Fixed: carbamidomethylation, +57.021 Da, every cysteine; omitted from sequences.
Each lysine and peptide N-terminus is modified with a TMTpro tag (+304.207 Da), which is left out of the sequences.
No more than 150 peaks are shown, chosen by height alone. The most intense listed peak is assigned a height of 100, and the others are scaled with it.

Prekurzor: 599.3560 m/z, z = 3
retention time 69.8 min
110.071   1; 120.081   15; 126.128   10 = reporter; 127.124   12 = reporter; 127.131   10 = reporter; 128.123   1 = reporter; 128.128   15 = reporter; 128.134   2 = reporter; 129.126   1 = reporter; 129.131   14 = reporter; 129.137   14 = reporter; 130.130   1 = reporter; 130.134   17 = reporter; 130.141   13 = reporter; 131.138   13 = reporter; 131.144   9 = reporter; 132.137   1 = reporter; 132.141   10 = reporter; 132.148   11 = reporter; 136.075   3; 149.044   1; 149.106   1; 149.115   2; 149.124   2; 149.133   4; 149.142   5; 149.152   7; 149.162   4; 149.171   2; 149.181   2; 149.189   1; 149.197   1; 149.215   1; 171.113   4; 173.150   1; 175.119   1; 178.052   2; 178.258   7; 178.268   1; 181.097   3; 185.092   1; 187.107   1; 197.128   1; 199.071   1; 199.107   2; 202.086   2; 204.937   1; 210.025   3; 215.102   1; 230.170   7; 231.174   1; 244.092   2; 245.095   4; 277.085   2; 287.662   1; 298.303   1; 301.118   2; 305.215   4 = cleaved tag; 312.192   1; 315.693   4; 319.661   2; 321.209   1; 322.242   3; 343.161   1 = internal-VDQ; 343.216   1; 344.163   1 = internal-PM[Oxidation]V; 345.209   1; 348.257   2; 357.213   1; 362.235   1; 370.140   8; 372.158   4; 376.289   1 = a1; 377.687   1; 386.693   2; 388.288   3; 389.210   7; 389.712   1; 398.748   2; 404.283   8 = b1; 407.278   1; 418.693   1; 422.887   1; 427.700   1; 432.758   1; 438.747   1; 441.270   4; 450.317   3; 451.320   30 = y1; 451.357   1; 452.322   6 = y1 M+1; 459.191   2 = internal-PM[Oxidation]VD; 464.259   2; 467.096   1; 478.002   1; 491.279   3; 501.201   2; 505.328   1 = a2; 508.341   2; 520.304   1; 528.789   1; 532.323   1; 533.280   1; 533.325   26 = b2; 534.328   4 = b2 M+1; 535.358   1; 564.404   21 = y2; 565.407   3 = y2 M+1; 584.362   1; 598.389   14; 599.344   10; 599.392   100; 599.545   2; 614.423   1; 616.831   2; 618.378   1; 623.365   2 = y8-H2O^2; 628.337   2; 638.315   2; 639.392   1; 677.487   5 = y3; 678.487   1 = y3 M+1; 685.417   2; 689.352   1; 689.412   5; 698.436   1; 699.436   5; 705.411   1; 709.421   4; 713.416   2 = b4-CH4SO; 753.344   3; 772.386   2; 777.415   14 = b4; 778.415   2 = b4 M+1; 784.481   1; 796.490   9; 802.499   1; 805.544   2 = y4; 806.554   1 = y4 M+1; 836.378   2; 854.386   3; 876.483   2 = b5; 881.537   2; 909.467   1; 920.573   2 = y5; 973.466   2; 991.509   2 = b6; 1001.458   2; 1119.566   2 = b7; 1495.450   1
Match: VEPM[Oxidation]VDQLLK (prob. 0.99)
Mods: oxidation on M4 | Molecular formula: C68[13C]14H140N14[15N]4O23S | Mass error: +2.8 ppm | Explained intensity: 45% | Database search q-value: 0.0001 | Source protein: Isoleucine--tRNA ligase, cytoplasmic (Iars1, Q8BU30) | Residues: 419-428 | Observed mass: 1795.046 Da | Order taken from the database: P3-M4
Apparently also in the isolation window: GEM[Oxidation]DTFPTFK, 3+, precursor 599.65. Ions: b2 491.279, y2 598.389, b3 638.315, y3 699.436, b4 753.344, y4 796.490, b5 854.386, b6 1001.458

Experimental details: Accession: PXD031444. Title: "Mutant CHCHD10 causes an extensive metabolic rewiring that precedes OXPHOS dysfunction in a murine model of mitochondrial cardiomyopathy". Organism(s): Mus musculus. Recorded for this sample: material: heart. Proteins were digested with trypsin. Instrument = Orbitrap Fusion Lumos; fragmentation = HCD.